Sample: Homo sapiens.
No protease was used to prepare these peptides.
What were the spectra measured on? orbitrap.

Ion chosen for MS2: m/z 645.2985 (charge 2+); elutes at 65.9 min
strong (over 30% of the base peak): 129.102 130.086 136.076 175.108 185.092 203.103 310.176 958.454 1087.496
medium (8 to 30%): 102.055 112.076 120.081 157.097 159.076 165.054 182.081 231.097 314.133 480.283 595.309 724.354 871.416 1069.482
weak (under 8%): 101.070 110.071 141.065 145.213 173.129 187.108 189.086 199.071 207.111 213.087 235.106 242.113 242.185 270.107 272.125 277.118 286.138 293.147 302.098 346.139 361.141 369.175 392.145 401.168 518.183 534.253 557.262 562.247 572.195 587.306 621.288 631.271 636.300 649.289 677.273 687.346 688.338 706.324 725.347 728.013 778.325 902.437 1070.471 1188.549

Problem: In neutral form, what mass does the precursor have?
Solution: That works out to 1288.582 Da: (m/z − 1.00728) × 2.

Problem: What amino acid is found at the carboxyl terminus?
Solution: Tyrosine, i.e. Y.

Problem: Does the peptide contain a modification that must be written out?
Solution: No modifications to list.

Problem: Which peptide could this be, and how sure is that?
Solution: TTESFEDGLKY - 99%

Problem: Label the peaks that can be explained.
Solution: 102.055 -> imm(E), 120.081 -> imm(F), 136.076 -> imm(Y), 175.108 -> a2, 182.081 -> y1, 185.092 -> b2-H2O, 203.103 -> b2, 207.111 -> int(SF-CO), 213.087 -> int(TE-H2O), 231.097 -> int(TE), 235.106 -> int(SF), 242.185 -> int(LK), 277.118 -> int(FE), 286.138 -> int(DGL), 293.147 -> y2-NH3, 302.098 -> int(EDG), 310.176 -> y2, 314.133 -> b3-H2O, 392.145 -> int(FED), 401.168 -> b4-H2O, 480.283 -> y4, 595.309 -> y5, 636.300 -> precursor-H2O^2, 677.273 -> b6-H2O, 724.354 -> y6, 871.416 -> y7, 958.454 -> y8, 1069.482 -> y9-H2O, 1070.471 -> y9-NH3, 1087.496 -> y9, 1188.549 -> y10

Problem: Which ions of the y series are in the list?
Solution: y1, y2, y4, y5, y6, y7, y8, y9 and y10.

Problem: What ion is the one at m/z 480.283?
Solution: m/z 480.283 is labelled y4, which refers to the last 4 residues (GLKY), charge 1+.